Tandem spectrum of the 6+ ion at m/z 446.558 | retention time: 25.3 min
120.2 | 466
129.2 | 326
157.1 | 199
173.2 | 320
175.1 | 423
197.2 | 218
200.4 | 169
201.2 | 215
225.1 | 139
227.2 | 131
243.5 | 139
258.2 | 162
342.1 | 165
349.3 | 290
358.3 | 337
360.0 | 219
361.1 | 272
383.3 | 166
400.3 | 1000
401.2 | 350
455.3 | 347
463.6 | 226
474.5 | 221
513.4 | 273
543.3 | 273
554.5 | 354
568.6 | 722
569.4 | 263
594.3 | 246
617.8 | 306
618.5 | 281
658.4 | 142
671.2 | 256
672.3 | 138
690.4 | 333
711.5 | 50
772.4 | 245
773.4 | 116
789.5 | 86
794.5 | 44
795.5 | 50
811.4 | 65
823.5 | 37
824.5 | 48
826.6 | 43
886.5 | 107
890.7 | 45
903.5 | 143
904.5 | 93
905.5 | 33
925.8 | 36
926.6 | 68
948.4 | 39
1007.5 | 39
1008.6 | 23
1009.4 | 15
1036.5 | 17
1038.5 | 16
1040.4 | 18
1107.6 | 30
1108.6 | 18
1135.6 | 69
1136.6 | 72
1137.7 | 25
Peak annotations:
m/z 175.1: y1
m/z 349.3: y3
m/z 543.3: y5
m/z 671.2: y6
m/z 772.4: y7
m/z 903.5: y8
m/z 1040.4: y9
m/z 474.5: y12 3+
m/z 890.7: y15 2+
m/z 594.3: y15 3+
m/z 617.8: y16 3+
m/z 227.2: b2
m/z 711.5: b7
m/z 824.5: b8
m/z 886.5: b16 2+
m/z 157.1: y1-H2O
m/z 1007.5: b10-NH3
m/z 672.3: y6 isotope
m/z 773.4: y7 isotope
m/z 904.5: y8 isotope
m/z 1008.6: b10-NH3 isotope
Ranking:
1. LLSLGVQLAEDDRHSHMTQGHSSR	99%
Molecular formula: C110H180N38O38S; Calculated monoisotopic mass: 2673.3041 Da; Explained intensity: 29%; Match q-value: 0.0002; Source protein: Paternally-expressed gene 3 protein (Peg3, Q3URU2); Location: 129-152; Protein's organism: Mus musculus; Neutral mass: 2673.304 Da; Stretches of unproven order: S3-Q7, E10-D12, R13-S15, G20-H21

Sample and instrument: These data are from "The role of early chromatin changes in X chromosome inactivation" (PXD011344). The biological material was derived from Mus musculus. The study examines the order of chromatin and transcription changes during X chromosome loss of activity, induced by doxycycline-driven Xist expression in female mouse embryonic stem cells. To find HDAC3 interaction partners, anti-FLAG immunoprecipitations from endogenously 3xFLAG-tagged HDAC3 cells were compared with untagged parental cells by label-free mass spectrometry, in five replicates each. Conditions of this sample: strain: TX1072 female embryonic stem cell line or derived clone; material: embryonic stem cell nuclear extract; extract: anti-FLAG immunoprecipitation, on-bead digest. Enzyme used for proteolysis: trypsin. Fragmentation was carried out by HCD, with Orbitrap Fusion as the instrument. Expect fragment mass errors of up to 0.5 m/z.